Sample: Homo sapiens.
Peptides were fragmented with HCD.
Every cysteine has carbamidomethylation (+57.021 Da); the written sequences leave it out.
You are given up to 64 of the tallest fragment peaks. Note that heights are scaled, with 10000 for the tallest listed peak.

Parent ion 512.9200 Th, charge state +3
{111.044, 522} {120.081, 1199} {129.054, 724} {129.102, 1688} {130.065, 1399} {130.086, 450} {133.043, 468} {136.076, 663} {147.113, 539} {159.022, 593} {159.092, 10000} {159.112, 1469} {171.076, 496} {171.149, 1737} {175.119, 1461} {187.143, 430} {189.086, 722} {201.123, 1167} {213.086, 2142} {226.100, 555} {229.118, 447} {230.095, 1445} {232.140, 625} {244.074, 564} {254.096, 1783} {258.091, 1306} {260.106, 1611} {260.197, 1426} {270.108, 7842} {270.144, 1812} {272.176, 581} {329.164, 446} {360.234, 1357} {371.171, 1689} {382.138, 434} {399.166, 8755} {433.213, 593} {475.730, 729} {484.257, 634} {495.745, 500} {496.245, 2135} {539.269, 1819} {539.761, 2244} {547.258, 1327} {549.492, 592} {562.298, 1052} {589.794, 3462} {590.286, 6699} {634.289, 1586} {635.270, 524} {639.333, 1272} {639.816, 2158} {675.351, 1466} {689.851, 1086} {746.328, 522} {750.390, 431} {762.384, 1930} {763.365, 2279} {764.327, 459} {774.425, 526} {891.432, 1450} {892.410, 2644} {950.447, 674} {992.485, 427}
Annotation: y1 +K 147.113, y3 +GR 360.234, y6 +NSN 675.351, y7 +S 762.384, y8 +E 891.432, y9²⁺ +V 495.745, y10²⁺ +S 539.269, y11²⁺ +T 589.794, y12²⁺ +V 639.333, b2 +CV 260.106, b5 +VTS 547.258, y1-H2O 129.102, y1-NH3 130.086, a1 133.043
Leading candidate: CVVTSVESNSNGRK
ID confidence: 99%
Monoisotopic mass: 1535.7362 Da | Precursor error: +1.3 ppm | Share of listed intensity explained: 19% | Bonds covered: 9 of 13 | Protein match: Pleckstrin (PLEK, P08567) | Residues: 295-308 | Organism: Homo sapiens